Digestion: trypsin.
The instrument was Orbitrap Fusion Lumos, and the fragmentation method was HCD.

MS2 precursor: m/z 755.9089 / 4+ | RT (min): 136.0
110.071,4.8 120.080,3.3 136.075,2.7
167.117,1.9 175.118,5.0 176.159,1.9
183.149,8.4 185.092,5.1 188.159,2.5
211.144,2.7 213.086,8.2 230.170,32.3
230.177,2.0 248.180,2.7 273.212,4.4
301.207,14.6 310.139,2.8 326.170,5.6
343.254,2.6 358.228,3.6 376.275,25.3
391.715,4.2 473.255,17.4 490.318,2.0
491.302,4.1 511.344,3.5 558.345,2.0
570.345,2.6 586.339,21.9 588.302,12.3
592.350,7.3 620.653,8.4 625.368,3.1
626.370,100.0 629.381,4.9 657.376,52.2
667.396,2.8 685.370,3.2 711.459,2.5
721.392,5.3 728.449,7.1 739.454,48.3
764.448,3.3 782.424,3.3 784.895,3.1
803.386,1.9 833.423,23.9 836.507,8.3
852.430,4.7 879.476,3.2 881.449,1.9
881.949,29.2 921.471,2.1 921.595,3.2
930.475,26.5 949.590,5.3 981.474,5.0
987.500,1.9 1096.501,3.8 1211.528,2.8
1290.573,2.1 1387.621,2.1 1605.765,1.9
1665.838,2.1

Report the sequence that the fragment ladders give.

At charge 4+, a precursor m/z of 755.9089 gives a neutral mass of 3019.606 Da.

Start at 19.018 (water plus a proton) and follow the y series from the C-terminus:
y1 376.275: +357.257 = K(+229.16)
y2 491.302: +115.027 = D
y3 592.350: +101.048 = T
y4 721.392: +129.042 = E
y5 852.430: +131.038 = M
y6 981.474: +129.044 = E
y7 1096.501: +115.027 = D
y8 1211.528: +115.027 = D
y10 1665.838: +454.310 = a mass that would fit K(+229.16) + P
Last y ion to MH+: 1354.78 = an unassigned stretch

From a start of one proton (1.007), the b ions read from the N-terminal end:
b1 301.207: +300.200 = A with the terminal +229.16
b3 511.344: +210.137 = a mass that would fit L/I + P
b4 626.370: +115.026 = D
b5 739.454: +113.084 = L/I
b6 836.507: +97.053 = P
b7 949.590: +113.083 = L/I

Between the cleavages of b 949.590 and y 1665.838, by the precursor mass: 406.19 = an unassigned stretch

So far the sequence reads [TMT6plex]-A{210.137}DLPL{406.19}{454.310}DDEMETDK[TMT6plex], with masses in place of the unread parts. Each L may be isoleucine.

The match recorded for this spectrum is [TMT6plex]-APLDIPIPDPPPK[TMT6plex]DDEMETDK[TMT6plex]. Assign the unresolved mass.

210.137: PL, 210.137 by calculation
406.19: PDPP, 406.185 by calculation
454.310: PK[TMT6plex], 454.311 by calculation
The peptide's calculated mass is 3019.603 Da.

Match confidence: near certain, 99%
Ions assigned: y1 (376.275), y2 (491.302), y3 (592.350), y4 (721.392), y5 (852.430), y6 (981.474), y7 (1096.501), y8 (1211.528), y9²⁺ (784.895), y10 (1665.838), y10²⁺ (833.423), y11²⁺ (881.949), y11³⁺ (588.302), y12²⁺ (930.475), y12³⁺ (620.653), b1 (301.207), b3 (511.344), b4 (626.370), b5 (739.454), b6 (836.507), b7 (949.590), y12-H2O²⁺ (921.471), a1 (273.212), a5 (711.459), a7 (921.595), PL-CO internal (183.149), PD-CO internal (185.092), PL internal (211.144), PD internal (213.086), PDP internal (310.139), PLD internal (326.170), PK[TMT6plex]D internal (570.345), PPK[TMT6plex]D internal (667.396), PK[TMT6plex]DD internal (685.370), PPPK[TMT6plex]D internal (764.448), PPK[TMT6plex]DD internal (782.424), PPPK[TMT6plex]DD internal (879.476), cleaved tag (230.170)